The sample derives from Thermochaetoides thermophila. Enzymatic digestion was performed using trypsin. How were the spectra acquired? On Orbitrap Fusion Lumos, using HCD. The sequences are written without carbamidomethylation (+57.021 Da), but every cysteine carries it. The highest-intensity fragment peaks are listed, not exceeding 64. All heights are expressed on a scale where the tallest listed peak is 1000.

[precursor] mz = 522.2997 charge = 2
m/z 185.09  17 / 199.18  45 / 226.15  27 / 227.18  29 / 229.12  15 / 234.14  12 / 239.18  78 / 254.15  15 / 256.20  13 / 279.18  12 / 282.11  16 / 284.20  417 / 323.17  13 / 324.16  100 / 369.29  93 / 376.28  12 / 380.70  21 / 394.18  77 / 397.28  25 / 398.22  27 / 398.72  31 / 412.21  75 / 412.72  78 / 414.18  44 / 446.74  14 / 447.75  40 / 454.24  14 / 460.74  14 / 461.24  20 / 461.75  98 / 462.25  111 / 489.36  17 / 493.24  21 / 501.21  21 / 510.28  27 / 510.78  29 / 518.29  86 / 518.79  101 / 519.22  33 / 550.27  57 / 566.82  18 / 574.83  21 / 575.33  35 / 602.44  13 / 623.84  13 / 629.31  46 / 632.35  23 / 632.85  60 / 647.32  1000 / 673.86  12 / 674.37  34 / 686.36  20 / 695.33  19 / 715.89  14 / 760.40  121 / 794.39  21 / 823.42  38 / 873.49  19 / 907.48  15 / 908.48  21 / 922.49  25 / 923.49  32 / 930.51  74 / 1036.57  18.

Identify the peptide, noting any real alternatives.
LGLLPGVCSK
Confidence in the match: very strong

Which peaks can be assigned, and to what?
y6+ (647.32), b3+ (284.20), y7+ (760.40), y6++ (324.16), a4+ (369.29), y3+ (394.18), y9+ (930.51), y5+ (550.27), y6-H2O+ (629.31), LL-CO internal (199.18), PGVC internal (414.18), LL internal (227.18), b4+ (397.28), y4+ (493.24), PGVCS internal (501.21), y7++ (380.70), y8+ (873.49), PGV internal (254.15), a3+ (256.20), y2+ (234.14)

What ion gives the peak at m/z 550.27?
m/z 550.27 is assigned as y5+, that is, the last 5 residues (GVCSK), charge 1+.